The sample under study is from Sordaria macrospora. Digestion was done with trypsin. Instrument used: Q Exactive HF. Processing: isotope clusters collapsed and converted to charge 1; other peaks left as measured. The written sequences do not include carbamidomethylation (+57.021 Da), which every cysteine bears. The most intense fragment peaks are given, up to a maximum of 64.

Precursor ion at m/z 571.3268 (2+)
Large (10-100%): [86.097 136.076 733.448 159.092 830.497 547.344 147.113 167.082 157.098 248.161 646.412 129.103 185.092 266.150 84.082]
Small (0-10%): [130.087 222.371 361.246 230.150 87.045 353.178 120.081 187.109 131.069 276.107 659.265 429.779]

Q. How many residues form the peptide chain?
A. 11 residues long.

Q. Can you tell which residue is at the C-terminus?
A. Lysine, K.

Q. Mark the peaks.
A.
y1 +K	147.113
y2 +T	248.161
y3 +L	361.246
y5 +SV	547.344
y6 +V	646.412
y7 +S	733.448
y8 +P	830.497
y1-H2O	129.103
y1-NH3	130.087
y2-H2O	230.150
PS-CO internal	157.098
PS-H2O internal	167.082
PS internal	185.092
SV internal	187.109
immonium K-NH3	84.082
immonium L/I	86.097

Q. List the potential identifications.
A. [-17.0265]-QSLPSVSVLTK
Estimated confidence: confident

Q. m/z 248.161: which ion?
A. m/z 248.161, ion y2, the last 2 residues (TK), charge 1+.

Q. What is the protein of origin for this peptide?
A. Protein disulfide-isomerase (SMACR_00384, A0A8S8ZR77), residues 125 to 135.